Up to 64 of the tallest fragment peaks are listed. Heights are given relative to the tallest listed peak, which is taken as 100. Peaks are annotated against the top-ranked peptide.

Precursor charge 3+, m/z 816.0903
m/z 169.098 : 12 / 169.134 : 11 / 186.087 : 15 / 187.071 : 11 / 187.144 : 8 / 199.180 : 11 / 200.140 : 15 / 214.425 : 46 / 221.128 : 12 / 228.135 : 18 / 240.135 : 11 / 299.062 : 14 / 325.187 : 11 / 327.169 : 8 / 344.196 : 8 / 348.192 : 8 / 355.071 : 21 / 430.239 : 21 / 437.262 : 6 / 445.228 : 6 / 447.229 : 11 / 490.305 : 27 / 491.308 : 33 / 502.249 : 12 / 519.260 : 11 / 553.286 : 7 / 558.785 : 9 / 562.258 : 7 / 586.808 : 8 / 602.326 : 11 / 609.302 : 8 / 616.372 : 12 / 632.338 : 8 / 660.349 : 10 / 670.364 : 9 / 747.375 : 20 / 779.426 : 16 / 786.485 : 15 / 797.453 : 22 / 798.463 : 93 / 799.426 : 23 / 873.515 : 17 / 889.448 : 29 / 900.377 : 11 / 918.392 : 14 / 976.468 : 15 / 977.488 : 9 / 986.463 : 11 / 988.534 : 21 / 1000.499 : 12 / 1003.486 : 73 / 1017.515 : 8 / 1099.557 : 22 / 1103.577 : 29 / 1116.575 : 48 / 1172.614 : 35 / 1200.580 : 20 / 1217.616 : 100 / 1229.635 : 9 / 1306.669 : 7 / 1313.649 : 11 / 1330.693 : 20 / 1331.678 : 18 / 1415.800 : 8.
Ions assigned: [(616.372, "y5"), (786.485, "y7"), (873.515, "y8"), (437.262, "y8(2+)"), (988.534, "y9"), (1103.577, "y10"), (1217.616, "y11"), (609.302, "y11(2+)"), (1330.693, "y12"), (779.426, "y14(2+)"), (519.260, "b4"), (632.338, "b5"), (747.375, "b6"), (889.448, "b8"), (445.228, "b8(2+)"), (1003.486, "b9"), (502.249, "b9(2+)"), (1116.575, "b10"), (558.785, "b10(2+)"), (1229.635, "b11"), (1200.580, "y11-NH3"), (1313.649, "y12-NH3"), (240.135, "b2-H2O"), (986.463, "b9-NH3"), (1099.557, "b10-NH3"), (344.196, "a3"), (186.087, "int AN"), (187.071, "int DA"), (200.140, "int NL-CO"), (228.135, "int NL")]
Rank 1: KENFLDAANLINDDSGLNNLKK, possible or KENFLDAANLLNDDSGLNNLKK, possible
Leucine and isoleucine cannot be told apart here.

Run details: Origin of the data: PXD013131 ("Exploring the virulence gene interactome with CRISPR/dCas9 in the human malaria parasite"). The specimen is from Plasmodium falciparum 3D7. Recorded for this sample: strain: 3D7. Protease for the digest: trypsin. The fragmentation method was HCD, and the measurements were made on Q Exactive HF-X.